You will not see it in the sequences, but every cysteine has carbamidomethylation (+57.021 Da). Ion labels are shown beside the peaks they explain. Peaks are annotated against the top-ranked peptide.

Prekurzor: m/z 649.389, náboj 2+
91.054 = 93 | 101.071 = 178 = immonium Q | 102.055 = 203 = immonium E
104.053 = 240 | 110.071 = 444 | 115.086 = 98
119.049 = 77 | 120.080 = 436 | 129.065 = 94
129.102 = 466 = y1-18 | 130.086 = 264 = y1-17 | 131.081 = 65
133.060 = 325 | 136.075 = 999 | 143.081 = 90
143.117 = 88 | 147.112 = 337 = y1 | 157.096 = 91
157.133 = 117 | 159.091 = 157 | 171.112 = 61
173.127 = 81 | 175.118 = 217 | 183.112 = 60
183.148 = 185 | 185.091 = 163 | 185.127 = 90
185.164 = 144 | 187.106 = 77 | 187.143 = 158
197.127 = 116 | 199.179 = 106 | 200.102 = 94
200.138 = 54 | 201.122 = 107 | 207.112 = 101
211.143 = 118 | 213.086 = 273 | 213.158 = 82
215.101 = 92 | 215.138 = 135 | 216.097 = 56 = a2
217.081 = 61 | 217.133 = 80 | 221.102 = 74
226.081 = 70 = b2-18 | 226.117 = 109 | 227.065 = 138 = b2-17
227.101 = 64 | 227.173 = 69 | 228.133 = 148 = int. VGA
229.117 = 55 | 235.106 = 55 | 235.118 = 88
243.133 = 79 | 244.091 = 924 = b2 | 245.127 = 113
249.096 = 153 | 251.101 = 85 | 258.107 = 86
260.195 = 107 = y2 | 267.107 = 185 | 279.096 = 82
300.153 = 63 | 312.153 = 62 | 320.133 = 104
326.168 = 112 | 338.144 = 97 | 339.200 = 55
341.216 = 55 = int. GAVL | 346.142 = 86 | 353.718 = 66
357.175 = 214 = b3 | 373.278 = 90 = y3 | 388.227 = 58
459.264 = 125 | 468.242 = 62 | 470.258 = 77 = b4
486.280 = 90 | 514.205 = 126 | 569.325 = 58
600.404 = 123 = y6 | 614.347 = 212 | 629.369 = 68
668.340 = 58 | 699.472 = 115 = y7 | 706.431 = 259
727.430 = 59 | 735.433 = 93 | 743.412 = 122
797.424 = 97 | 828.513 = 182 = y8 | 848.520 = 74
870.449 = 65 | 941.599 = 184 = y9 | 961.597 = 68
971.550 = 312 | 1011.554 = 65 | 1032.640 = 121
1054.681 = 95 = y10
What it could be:
1) DQILEVGAVLLK (secure, 99%)
Calculated monoisotopic mass: 1296.7653 Da
Intensity explained: 28%
Cleavages seen: 8 of 11
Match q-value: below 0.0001
Protein's organism: Sparus aurata
Neutral mass: 1296.763 Da

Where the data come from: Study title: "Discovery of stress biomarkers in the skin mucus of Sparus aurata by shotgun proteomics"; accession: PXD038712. The sample is from Sparus aurata. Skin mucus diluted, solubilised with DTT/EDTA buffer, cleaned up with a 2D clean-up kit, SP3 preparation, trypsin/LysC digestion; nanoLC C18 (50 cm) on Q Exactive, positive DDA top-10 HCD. Conditions of this sample: material: skin mucus; treatment: hypoxia. The digestion used trypsin. Instrument for these spectra: Q Exactive.